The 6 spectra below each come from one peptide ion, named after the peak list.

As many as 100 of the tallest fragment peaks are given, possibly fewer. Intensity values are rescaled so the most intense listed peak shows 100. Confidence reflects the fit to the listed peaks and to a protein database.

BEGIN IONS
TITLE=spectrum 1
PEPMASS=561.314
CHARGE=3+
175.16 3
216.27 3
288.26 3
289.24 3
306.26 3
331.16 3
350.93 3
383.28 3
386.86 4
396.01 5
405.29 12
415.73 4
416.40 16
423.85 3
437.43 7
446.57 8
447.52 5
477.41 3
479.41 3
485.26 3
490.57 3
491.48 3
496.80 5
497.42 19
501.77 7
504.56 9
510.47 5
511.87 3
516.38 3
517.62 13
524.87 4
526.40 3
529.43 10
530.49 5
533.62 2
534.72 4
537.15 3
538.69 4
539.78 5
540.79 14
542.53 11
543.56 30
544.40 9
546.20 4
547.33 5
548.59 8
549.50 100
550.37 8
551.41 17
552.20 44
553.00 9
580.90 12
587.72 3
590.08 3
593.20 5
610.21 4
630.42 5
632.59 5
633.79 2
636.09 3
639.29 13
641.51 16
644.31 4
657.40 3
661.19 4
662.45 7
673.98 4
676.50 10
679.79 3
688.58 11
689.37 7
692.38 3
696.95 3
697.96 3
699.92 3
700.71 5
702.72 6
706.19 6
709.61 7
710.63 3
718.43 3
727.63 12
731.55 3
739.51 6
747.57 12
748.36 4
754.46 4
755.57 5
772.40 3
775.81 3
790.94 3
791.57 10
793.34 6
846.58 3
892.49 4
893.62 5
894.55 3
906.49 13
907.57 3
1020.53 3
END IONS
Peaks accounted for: 175.16 (y1), 306.26 (y2), 383.28 (b4), 405.29 (y3), 446.57 (y8^2), 504.56 (y4), 542.53 (y10-H2O^2), 551.41 (y10^2), 552.20 (b11-H2O^2), 580.90 (b12-H2O^2), 639.29 (b13^2), 641.51 (y12-H2O^2), 662.45 (y6), 727.63 (y14-H2O^2), 791.57 (b8), 892.49 (b9)
Potential peptides:
#1 IPTAPTPLTQTGVVMR [99%]
Calculated monoisotopic mass: 1680.9233 Da
Backbone bonds with an ion: 9 of 15

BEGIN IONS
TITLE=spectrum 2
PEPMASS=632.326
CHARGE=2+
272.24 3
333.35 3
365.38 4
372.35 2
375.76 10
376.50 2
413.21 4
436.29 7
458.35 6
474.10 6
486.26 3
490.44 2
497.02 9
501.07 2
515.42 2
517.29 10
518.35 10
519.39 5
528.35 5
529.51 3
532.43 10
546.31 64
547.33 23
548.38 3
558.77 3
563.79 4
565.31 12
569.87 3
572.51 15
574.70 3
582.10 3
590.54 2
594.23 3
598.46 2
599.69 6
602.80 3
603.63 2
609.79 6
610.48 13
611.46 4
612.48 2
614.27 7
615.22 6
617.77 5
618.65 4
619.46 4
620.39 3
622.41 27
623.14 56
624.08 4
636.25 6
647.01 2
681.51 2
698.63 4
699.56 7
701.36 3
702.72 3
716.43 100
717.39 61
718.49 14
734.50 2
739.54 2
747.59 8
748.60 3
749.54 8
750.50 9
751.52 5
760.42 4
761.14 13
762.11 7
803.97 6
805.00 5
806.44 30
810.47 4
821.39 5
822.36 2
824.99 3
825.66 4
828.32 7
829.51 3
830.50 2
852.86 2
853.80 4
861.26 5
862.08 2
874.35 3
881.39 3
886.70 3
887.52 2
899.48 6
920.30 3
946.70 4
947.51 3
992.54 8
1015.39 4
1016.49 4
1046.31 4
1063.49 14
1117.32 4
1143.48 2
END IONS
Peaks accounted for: 272.24 (b3), 436.29 (y4), 458.35 (b4), 497.02 (y9^2), 532.43 (y10^2), 565.31 (y5), 610.48 (b6-H2O), 611.46 (b6-H2O isotope), 623.14 (p-H2O^2), 636.25 (y6), 681.51 (b7-H2O), 806.44 (y8), 810.47 (b8-H2O), 899.48 (b9), 992.54 (y9), 1063.49 (y10)
Potential peptides:
#1 SIAWGIAEAM[+15.9949]AK [99%]
Calculated monoisotopic mass: 1262.6329 Da
Backbone bonds with an ion: 7 of 11

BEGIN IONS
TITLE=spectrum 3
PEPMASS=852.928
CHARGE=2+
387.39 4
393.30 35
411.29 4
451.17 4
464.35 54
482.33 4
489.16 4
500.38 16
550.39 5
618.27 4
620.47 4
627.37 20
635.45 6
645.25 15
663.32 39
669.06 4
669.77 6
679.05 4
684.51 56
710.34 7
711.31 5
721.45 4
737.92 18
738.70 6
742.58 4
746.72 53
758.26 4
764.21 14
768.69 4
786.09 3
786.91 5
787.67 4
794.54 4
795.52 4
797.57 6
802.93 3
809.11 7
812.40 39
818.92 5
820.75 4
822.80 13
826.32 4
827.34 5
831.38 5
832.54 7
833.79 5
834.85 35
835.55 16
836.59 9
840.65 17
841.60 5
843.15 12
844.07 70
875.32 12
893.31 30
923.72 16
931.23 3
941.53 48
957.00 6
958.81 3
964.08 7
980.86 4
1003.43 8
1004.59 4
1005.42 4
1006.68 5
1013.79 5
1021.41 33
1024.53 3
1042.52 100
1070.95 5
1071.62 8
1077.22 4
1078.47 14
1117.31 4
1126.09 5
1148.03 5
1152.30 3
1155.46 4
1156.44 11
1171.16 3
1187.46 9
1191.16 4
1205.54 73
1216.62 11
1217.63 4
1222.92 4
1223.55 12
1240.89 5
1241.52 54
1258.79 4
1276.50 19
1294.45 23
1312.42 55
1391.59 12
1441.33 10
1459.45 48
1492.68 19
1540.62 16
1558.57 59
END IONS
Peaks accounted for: 393.30 (y3), 411.29 (b4-H2O), 464.35 (y4), 482.33 (b5-H2O), 500.38 (b5), 627.37 (y5), 635.45 (a6), 645.25 (b6-H2O), 663.32 (b6), 684.51 (y6), 737.92 (y13-H2O^2), 746.72 (y13^2), 764.21 (b7), 812.40 (y7), 844.07 (p-H2O^2), 875.32 (b8-H2O), 893.31 (b8), 941.53 (y8), 1003.43 (b9-H2O), 1004.59 (b9-H2O isotope), 1021.41 (b9), 1024.53 (y9-H2O), 1042.52 (y9), 1078.47 (b10), 1187.46 (y10-H2O), 1205.54 (y10), 1223.55 (b11-H2O), 1241.52 (b11), 1276.50 (y11), 1294.45 (b12-H2O), 1312.42 (b12), 1391.59 (y12), 1459.45 (b13), 1492.68 (y13), 1540.62 (b14-H2O), 1558.57 (b14)
Potential peptides:
#1 VITDAYTEQGYAFVK [99%]
Calculated monoisotopic mass: 1703.8407 Da
Backbone bonds with an ion: 13 of 14

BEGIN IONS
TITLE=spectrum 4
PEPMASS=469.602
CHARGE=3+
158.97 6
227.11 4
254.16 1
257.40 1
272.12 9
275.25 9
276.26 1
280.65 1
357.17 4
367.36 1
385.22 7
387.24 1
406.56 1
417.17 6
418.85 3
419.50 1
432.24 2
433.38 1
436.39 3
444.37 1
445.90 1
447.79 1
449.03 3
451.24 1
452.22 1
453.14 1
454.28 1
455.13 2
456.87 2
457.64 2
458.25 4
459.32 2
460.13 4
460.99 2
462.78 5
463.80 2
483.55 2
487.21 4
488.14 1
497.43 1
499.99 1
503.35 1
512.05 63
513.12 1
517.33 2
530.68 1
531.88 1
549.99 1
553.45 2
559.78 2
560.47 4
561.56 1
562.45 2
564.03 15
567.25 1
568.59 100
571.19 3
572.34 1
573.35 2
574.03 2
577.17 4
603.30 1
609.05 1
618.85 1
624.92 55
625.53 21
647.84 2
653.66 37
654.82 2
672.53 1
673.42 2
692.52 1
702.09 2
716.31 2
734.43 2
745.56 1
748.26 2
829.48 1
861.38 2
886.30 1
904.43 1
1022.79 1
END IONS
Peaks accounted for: 158.97 (b2), 272.12 (b3), 275.25 (y2), 357.17 (a4), 385.22 (b4), 417.17 (y11^3), 418.85 (y7^2), 512.05 (y9^2), 560.47 (y5), 561.56 (y5 isotope), 568.59 (y10^2), 571.19 (b6), 572.34 (b6 isotope), 624.92 (y11^2), 653.66 (y12^2), 716.31 (b7-H2O), 734.43 (b7)
Potential peptides:
#1 TGLLGEYLGLDKK [99%]
Calculated monoisotopic mass: 1405.7817 Da
Backbone bonds with an ion: 8 of 12

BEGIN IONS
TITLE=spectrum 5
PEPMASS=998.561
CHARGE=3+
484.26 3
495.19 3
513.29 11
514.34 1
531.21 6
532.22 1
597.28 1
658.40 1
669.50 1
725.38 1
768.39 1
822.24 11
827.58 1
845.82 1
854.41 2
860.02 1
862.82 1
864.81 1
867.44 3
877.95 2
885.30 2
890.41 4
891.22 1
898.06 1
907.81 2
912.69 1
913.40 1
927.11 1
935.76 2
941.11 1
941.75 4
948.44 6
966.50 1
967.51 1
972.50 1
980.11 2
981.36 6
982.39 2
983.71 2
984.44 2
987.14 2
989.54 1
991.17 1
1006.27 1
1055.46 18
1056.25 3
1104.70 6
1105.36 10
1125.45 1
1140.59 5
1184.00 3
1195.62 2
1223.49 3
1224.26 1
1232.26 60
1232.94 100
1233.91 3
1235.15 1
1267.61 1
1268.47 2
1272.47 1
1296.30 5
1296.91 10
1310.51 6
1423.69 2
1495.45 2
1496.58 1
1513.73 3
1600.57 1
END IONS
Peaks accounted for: 513.29 (b6-H2O), 514.34 (b6-H2O isotope), 531.21 (b6), 532.22 (b6 isotope), 822.24 (y24^3), 867.44 (b10-H2O), 907.81 (y27^3), 948.44 (y18^2), 984.44 (b11), 1055.46 (y20^2), 1104.70 (y21^2), 1140.59 (y22^2), 1184.00 (y23^2), 1232.26 (y24^2), 1296.30 (y26^2)
Potential peptides:
#1 GDTEGAPSAVVDATPIVVLHKPLIANLPAK [90%]
Calculated monoisotopic mass: 2992.6597 Da
Backbone bonds with an ion: 9 of 29

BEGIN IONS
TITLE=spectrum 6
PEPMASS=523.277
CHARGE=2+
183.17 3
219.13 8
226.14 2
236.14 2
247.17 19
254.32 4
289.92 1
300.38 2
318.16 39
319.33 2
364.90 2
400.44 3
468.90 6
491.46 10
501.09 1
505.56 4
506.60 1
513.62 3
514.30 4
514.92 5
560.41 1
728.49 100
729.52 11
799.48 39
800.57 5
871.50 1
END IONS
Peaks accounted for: 219.13 (a2), 247.17 (b2), 318.16 (b3), 364.90 (y7^2), 400.44 (y8^2), 514.30 (p-H2O^2), 728.49 (y7), 729.52 (y7 isotope), 799.48 (y8), 800.57 (y8 isotope), 871.50 (b9)
Potential peptides:
#1 M[+15.9949]VAPANTGIR [90%]
Calculated monoisotopic mass: 1044.5386 Da
Backbone bonds with an ion: 3 of 9

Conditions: The study's record names Bathymodiolus thermophilus and Bathymodiolus azoricus. Protease: trypsin. Fragment m/z values are accurate only to about 0.5.